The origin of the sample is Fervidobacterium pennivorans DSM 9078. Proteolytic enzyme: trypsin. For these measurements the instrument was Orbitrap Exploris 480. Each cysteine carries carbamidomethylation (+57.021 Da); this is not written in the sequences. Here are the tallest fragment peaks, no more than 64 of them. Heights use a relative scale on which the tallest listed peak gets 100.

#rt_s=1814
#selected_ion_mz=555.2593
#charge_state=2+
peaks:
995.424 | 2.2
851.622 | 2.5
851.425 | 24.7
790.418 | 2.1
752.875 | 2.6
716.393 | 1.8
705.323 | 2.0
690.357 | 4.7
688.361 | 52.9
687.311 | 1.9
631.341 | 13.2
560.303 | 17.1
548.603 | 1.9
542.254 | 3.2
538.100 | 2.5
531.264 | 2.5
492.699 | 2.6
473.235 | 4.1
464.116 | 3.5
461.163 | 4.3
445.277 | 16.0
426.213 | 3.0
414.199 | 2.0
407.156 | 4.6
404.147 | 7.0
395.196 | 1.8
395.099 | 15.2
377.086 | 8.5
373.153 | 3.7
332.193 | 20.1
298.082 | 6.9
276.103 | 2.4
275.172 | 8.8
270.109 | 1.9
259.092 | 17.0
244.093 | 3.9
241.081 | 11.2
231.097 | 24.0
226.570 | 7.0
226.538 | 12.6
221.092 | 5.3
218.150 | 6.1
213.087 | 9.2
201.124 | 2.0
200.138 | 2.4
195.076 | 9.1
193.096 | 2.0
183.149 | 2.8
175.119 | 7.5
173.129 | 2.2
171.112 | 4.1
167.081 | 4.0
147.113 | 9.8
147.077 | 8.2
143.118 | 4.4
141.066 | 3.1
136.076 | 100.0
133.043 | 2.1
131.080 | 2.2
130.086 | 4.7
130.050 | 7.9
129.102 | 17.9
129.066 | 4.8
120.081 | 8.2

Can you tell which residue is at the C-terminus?
Lysine [K].

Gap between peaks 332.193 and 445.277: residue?
The difference is 113.084, which corresponds to leucine or isoleucine (L/I), residue mass 113.084.

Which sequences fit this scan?
EEYGADLGGAK [very high, 99%]

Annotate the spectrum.
internal-GA	129.066
y1-H2O+	129.102
y1-NH3+	130.086
imm Y	136.076
internal-LG-CO	143.118
y1+	147.113
internal-LG	171.112
internal-YG-CO	193.096
y2-H2O+	200.138
y2-NH3+	201.124
y2+	218.150
internal-YG	221.092
a2+	231.097
b2-H2O+	241.081
internal-GAD	244.093
b2+	259.092
y3+	275.172
y4+	332.193
b3-H2O+	404.147
internal-YGAD	407.156
y9++	426.213
y5+	445.277
b4-H2O+	461.163
y6+	560.303
y7+	631.341
y8+	688.361
y9+	851.425